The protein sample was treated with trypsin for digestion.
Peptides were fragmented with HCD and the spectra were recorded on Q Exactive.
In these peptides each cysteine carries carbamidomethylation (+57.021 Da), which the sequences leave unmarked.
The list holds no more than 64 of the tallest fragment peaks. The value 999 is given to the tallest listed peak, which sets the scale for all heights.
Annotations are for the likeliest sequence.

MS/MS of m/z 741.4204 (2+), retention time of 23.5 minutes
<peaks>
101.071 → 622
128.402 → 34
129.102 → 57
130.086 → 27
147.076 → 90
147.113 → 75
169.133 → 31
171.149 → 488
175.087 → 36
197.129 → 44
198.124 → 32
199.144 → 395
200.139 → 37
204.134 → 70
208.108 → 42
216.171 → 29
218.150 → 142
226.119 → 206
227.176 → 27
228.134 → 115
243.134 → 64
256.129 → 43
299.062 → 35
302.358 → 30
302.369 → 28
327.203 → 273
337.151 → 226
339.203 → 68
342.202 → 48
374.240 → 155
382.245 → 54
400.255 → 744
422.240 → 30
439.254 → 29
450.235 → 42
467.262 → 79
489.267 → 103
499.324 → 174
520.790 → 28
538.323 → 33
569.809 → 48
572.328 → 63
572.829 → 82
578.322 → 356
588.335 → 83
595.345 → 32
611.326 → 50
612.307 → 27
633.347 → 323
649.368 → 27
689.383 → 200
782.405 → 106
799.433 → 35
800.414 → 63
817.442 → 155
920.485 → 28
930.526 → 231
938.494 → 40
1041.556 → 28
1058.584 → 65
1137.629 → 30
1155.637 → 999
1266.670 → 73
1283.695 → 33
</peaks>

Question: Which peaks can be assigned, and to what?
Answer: 147.113: y1, 218.150: y2, 374.240: y4, 489.267: y5, 588.335: y6, 689.383: y7, 817.442: y8, 930.526: y9, 1058.584: y10, 1155.637: y11, 578.322: y11 2+, 1283.695: y12, 199.144: b2, 327.203: b3, 129.102: y1-H2O, 130.086: y1-NH3, 200.139: y2-H2O, 799.433: y8-H2O, 800.414: y8-NH3, 1041.556: y10-NH3, 520.790: y10-H2O 2+, 1137.629: y11-H2O, 569.809: y11-NH3 2+, 1266.670: y12-NH3, 633.347: y12-H2O 2+, 171.149: a2, 198.124: int QP-CO, 226.119: int QP, 228.134: int VQ, 339.203: int PQL, 467.262: int QPQL, 101.071: Q immonium

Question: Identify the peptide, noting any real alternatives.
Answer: VVQPQLQTVDGVAK (confidence 99%)

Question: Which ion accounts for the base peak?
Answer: m/z 1155.637 is identified as y11, representing the last 11 residues (PQLQTVDGVAK), charge 1+.

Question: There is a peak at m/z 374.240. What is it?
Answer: The ion y4 accounts for m/z 374.240: the last 4 residues (GVAK), charge 1+.